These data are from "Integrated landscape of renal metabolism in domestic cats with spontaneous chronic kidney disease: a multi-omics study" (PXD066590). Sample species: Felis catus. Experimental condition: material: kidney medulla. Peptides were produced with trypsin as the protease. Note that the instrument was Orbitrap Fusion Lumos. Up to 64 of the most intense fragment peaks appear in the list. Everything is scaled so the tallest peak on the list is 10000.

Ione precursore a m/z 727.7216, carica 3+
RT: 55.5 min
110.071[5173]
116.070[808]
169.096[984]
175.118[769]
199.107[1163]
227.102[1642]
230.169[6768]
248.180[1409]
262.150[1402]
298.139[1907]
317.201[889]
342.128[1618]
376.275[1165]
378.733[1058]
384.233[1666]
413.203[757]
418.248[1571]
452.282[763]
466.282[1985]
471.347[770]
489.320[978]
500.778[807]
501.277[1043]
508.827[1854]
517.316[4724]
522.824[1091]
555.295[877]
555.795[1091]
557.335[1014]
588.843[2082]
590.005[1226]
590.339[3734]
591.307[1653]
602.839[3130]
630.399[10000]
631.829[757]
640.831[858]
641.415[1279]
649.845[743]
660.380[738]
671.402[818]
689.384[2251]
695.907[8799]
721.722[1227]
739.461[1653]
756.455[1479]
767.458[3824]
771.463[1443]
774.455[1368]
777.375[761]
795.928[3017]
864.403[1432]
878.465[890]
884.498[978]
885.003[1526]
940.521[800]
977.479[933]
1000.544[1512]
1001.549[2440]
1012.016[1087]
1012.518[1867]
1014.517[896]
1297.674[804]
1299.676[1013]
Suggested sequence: [+229.1629]-K[+229.1629]ETNLC[+57.0215]LSADISESR (confidence 0.90)
Modifications: a TMT 6/10/11-plex tag on the N-terminus, a TMT 6/10/11-plex tag on K1 and carbamidomethylation on C6
Elemental formula: C85[13C]8H159N23[15N]2O32S
Cleavages seen: 8 of 14
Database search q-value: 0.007
From protein: Uridine 5'-monophosphate synthase (UMPS, A0ABI7ZLM1)
Location: 252-266
Observed mass: 2180.143 Da
Residues whose order the peaks leave open: K1-N4, A9-D10, I11-E13
What each peak is:
110.071[5173] = ?
116.070[808] = ?
169.096[984] = ?
175.118[769] = y1+
199.107[1163] = ?
227.102[1642] = ?
230.169[6768] = intact tag
248.180[1409] = ?
262.150[1402] = y2+
298.139[1907] = ?
317.201[889] = ?
342.128[1618] = ?
376.275[1165] = ?
378.733[1058] = ?
384.233[1666] = ?
413.203[757] = ?
418.248[1571] = ?
452.282[763] = ?
466.282[1985] = b4++
471.347[770] = ?
489.320[978] = ?
500.778[807] = ?
501.277[1043] = ?
508.827[1854] = ?
517.316[4724] = ?
522.824[1091] = b5++
555.295[877] = ?
555.795[1091] = ?
557.335[1014] = ?
588.843[2082] = ?
590.005[1226] = ?
590.339[3734] = ?
591.307[1653] = y5+
602.839[3130] = b6++
630.399[10000] = ?
631.829[757] = ?
640.831[858] = ?
641.415[1279] = ?
649.845[743] = ?
660.380[738] = ?
671.402[818] = ?
689.384[2251] = ?
695.907[8799] = ?
721.722[1227] = precursor-H2O+++
739.461[1653] = ?
756.455[1479] = ?
767.458[3824] = ?
771.463[1443] = ?
774.455[1368] = ?
777.375[761] = y7+
795.928[3017] = b10++
864.403[1432] = y8+
878.465[890] = ?
884.498[978] = ?
885.003[1526] = ?
940.521[800] = ?
977.479[933] = y9+
1000.544[1512] = ?
1001.549[2440] = ?
1012.016[1087] = ?
1012.518[1867] = ?
1014.517[896] = ?
1297.674[804] = ?
1299.676[1013] = ?
Likely also present: [+229.1629]-STVLHPEDSTLK[+229.1629]PAEP/3 at m/z 727.07, with 116.070 (y1+), 413.203 (y4+), 418.248 (b2+), 517.316 (b3+), 630.399 (b4+), 767.458 (b5+)